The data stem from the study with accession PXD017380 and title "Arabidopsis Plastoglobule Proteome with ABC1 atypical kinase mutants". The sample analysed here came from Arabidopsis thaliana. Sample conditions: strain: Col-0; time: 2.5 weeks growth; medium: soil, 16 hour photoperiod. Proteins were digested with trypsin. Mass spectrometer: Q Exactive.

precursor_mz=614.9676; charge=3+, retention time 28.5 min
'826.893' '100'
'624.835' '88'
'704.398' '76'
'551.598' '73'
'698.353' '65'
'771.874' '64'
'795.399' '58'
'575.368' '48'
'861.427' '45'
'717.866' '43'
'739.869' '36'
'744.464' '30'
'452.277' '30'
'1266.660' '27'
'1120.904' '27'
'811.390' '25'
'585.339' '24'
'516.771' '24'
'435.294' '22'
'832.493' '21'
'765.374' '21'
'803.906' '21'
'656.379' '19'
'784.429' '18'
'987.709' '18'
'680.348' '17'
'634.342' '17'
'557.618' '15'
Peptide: TAQM[+15.9949]EEETYKQLVEK, 90%
Modified residues: oxidation on M4 | Molecular formula: C78H127N19O30S | Calculated monoisotopic mass: 1841.8717 Da | Matched intensity: 38% | Bond coverage: 4 of 14 | Neutral mass: 1841.881 Da
Fragment annotation: 624.835 y10-H2O^2, 698.353 y11^2, 739.869 y12-CH4SO^2, 744.464 y6, 771.874 y12^2, 826.893 y13-H2O^2, 1266.660 y10